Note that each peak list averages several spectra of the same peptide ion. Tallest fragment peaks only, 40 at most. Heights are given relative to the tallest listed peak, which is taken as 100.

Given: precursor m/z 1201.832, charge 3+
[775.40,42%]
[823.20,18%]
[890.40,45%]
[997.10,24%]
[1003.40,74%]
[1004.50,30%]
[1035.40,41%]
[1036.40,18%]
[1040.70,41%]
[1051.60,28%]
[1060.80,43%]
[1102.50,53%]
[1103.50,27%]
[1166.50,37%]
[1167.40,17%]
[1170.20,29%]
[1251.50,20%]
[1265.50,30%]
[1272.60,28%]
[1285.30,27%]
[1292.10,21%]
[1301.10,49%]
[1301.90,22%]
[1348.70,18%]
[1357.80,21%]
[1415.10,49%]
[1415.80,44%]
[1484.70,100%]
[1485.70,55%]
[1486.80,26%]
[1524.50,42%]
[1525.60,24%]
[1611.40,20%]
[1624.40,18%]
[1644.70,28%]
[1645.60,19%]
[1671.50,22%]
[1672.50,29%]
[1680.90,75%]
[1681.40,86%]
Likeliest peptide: TQDMHC[+57.0215]YVTEC[+57.0215]VSGC[+57.0215]MC[+57.0215]PDGLVLDGSGGC[+57.0215]IPK 0.90
Mods: carbamidomethylation on C6, carbamidomethylation on C11, carbamidomethylation on C15, carbamidomethylation on C17 and carbamidomethylation on C29; Share of listed intensity explained: 80%; Bonds covered: 13 of 31; Protein match: Mucin-5B (MUC5B, Q98UI9); Protein positions: 791-822; Organism: Gallus gallus; Residues whose order the peaks leave open: T1-V8, T9-E10, C11-V12, G14-M16, P18-D19, G20-L21, G25-C29, P31-K32
Peak identities:
y8 775.40
y16++ 823.20
y9 890.40
y19++ 997.10
y10 1003.40
y10 iso1 1004.50
b8 1035.40
b8 iso1 1036.40
y20++ 1040.70
b17++ 1060.80
y11 1102.50
y11 iso1 1103.50
b19++ 1166.50
y22++ 1170.20
b21++ 1251.50
b10 1265.50
y13 1272.60
y24++ 1285.30
b22-H2O++ 1292.10
b22++ 1301.10
b23-H2O++ 1348.70
b23++ 1357.80
b24++ 1415.10
y15 1484.70
y15 iso1 1485.70
b12 1524.50
b12 iso1 1525.60
b29++ 1624.40
y16 1644.70
y16 iso1 1645.60
b30++ 1680.90

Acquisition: The sample was prepared from Gallus gallus. Method used for fragmentation: CID. The fragment scans are low resolution (about ±0.5 m/z).